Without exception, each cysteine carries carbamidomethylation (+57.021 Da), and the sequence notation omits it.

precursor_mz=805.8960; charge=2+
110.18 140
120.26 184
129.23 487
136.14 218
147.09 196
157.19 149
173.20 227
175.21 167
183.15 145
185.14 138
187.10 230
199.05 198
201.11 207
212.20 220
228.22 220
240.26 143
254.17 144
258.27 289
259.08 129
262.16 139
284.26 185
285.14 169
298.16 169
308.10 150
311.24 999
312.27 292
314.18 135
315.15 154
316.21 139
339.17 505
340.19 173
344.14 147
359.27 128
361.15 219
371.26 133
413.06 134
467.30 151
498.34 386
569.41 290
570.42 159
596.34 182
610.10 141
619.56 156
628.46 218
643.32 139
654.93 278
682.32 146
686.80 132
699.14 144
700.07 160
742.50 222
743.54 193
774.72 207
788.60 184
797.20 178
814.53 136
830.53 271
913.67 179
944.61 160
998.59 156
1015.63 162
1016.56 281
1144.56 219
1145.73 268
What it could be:
#1 [-18.0106]-EAGVQEADFLAHVDK (confidence 0.75)
#2 another sequence or form (confidence 0.25)
Precursor neutral mass: 1609.777 Da
Annotation: y1 147.09, y2 262.16, y3 361.15, y4 498.34, y5 569.41, y6 682.32, y8 944.61, y9 1015.63, y10 1144.56, b2 183.15, b4 339.17, b5 467.30, b6 596.34, y1-18 129.23, y3-17 344.14, a4 311.24, imm(H) 110.18

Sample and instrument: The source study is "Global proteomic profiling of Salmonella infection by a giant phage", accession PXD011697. Sample species: Salmonella phage SPN3US. The study asks whether mass spectrometry can characterise the proteome of the giant Salmonella phage SPN3US during liquid infection of Salmonella Typhimurium. Cultures were infected with phage or mock-infected with buffer and sampled at several time points after infection. Whole-cell proteins were separated by SDS-PAGE and each lane was cut into slices for LC-MS/MS. Conditions of this sample: material: cells; medium: M9CA medium with glucose. Digest: trypsin. MS used: Orbitrap Fusion Lumos. Expect fragment mass errors of up to 0.5 m/z.